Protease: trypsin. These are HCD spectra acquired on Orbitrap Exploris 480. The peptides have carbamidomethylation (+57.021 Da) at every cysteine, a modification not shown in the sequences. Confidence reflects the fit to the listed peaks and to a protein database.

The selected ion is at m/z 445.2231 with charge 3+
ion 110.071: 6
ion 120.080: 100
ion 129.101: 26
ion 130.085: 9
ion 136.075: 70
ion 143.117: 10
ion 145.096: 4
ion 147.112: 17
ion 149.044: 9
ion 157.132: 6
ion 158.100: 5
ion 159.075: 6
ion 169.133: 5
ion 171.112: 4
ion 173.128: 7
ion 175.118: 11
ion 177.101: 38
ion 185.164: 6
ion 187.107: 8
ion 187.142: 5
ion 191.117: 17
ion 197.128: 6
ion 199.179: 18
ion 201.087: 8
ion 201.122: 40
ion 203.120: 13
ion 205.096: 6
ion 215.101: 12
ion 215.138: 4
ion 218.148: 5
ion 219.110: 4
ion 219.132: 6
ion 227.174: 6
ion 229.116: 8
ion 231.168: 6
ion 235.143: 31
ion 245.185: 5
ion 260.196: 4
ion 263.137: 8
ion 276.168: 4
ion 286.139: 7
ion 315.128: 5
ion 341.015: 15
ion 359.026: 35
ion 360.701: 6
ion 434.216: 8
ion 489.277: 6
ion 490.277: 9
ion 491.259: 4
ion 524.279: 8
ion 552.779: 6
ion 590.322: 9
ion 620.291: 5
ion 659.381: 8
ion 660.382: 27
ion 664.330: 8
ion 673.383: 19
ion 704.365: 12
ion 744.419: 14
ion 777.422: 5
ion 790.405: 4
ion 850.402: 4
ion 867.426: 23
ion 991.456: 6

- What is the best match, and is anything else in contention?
  GFYVYNADRTK
How sure: firm

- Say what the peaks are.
  120.080 -> F immonium; 136.075 -> Y immonium; 177.101 -> a2; 129.101 -> y1-18; 867.426 -> y7; 147.112 -> y1; 704.365 -> y6; 590.322 -> y5; 130.085 -> y1-17; 434.216 -> y7(2+); 205.096 -> b2; 850.402 -> y7-17

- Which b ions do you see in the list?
  b2.

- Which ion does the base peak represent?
  m/z 120.080, ion F immonium, the immonium ion of phenylalanine.

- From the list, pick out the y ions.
  y1, y5, y6 and y7.